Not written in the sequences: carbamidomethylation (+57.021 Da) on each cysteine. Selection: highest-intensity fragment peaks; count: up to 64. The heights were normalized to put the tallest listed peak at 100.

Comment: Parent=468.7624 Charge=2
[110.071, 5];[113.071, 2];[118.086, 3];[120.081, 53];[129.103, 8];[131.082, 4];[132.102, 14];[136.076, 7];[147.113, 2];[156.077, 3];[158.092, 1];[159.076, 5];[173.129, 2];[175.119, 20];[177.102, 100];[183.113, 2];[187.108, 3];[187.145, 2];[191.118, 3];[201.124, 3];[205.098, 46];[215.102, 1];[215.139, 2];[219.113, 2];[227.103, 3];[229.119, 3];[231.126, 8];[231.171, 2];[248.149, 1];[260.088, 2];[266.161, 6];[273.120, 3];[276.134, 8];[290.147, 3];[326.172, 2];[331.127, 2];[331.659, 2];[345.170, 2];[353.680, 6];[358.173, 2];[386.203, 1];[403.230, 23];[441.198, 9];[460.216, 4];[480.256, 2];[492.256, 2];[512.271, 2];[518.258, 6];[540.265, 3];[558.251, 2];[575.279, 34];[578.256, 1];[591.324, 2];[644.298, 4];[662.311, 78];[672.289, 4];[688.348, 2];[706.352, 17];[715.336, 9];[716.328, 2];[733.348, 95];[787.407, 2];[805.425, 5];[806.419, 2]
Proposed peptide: KHPEVDVL [70%]
Measured neutral mass: 935.510 Da
Peaks accounted for: 132.102 [y1], 231.171 [y2], 266.161 [b2], 492.256 [b4], 591.324 [b5], 706.352 [b6], 353.680 [b6++], 805.425 [b7], 248.149 [b2-H2O], 688.348 [b6-H2O], 345.170 [b6-NH3++], 787.407 [b7-H2O], 110.071 [H immonium]

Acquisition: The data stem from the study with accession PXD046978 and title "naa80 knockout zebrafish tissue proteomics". Taxonomy: Danio rerio. Sample details: material: gut; genotype: wild type. Proteins were digested with trypsin. Setup: Orbitrap Exploris 480, HCD.